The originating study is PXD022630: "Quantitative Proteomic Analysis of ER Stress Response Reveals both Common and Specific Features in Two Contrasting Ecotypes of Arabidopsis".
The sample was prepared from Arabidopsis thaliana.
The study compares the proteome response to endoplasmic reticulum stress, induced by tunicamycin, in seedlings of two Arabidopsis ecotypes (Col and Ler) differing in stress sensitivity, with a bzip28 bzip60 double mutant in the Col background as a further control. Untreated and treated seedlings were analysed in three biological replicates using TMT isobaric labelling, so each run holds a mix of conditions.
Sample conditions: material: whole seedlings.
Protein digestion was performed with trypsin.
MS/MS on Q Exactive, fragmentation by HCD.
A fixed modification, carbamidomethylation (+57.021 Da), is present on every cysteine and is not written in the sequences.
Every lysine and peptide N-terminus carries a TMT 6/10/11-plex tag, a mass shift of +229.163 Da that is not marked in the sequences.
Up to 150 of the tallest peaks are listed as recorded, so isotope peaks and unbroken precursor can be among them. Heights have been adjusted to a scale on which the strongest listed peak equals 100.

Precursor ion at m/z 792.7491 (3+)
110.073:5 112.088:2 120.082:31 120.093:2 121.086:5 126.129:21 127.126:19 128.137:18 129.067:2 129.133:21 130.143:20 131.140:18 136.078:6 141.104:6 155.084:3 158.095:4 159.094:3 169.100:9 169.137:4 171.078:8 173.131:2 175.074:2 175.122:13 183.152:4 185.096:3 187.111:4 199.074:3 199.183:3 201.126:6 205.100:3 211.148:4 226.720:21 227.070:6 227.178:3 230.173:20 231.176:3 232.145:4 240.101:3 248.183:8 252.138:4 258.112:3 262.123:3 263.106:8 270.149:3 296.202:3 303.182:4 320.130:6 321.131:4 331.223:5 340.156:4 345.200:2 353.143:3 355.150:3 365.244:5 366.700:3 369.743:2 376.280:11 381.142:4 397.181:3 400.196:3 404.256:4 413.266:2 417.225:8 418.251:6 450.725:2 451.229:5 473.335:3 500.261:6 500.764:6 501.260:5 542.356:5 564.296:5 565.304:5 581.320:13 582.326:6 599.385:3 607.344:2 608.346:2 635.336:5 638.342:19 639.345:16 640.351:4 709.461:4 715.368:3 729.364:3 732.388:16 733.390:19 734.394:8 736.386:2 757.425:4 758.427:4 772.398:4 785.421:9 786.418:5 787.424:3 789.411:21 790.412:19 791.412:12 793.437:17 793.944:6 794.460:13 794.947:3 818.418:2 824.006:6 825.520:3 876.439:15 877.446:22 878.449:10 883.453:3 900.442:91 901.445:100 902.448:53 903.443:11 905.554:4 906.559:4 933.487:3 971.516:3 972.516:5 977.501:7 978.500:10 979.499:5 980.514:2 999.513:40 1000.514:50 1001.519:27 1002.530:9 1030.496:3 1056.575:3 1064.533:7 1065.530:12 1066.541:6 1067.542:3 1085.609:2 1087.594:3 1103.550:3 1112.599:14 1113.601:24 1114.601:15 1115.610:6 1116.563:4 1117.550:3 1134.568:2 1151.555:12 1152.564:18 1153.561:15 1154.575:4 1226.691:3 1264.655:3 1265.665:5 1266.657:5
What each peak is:
* 112.088 = immonium R-NH3
* 120.082 = immonium F
* 121.086 = immonium F isotope
* 126.129 = reporter
* 127.126 = reporter
* 128.137 = reporter
* 129.133 = reporter
* 130.143 = reporter
* 131.140 = reporter
* 136.078 = immonium Y
* 158.095 = y1-NH3+
* 175.122 = y1+
* 230.173 = cleaved tag
* 231.176 = cleaved tag isotope
* 232.145 = y2+
* 303.182 = y3+
* 320.130 = int(GFD)
* 331.223 = b1+
* 366.700 = y7++
* 400.196 = y4-NH3+
* 417.225 = y4+
* 418.251 = b2+
* 501.260 = int(PAFNA)
* 564.296 = y5+
* 581.320 = b3+
* 582.326 = b3+ isotope
* 635.336 = y6+
* 638.342 = b4+
* 639.345 = b4+ isotope
* 640.351 = b4+ 2nd isotope
* 715.368 = y7-NH3+
* 732.388 = y7+
* 757.425 = a5+
* 758.427 = a5+ isotope
* 772.398 = y8-NH3+
* 785.421 = b5+
* 786.418 = b5+ isotope
* 787.424 = b5+ 2nd isotope
* 789.411 = y8+
* 790.412 = y8+ isotope
* 791.412 = y8+ 2nd isotope
* 876.439 = y9+
* 900.442 = b6+
* 901.445 = b6+ isotope
* 902.448 = b6+ 2nd isotope
* 903.443 = b6+ 3rd isotope
* 971.516 = a7+
* 977.501 = y10+
* 999.513 = b7+
* 1000.514 = b7+ isotope
* 1001.519 = b7+ 2nd isotope
* 1002.530 = b7+ 3rd isotope
* 1064.533 = y11+
* 1112.599 = b8+
* 1151.555 = y12+
* 1264.655 = y13+
Match: TSYGFDVLLSSTSGPAFNAGR 99%
Chemical formula: C103[13C]4H163N26[15N]O34
Calculated monoisotopic mass: 2375.1960 Da
Explained intensity: 62%
Cleavages seen: 20 of 20
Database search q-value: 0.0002
Measured neutral mass: 2375.225 Da
Order not fixed by the main ion series: none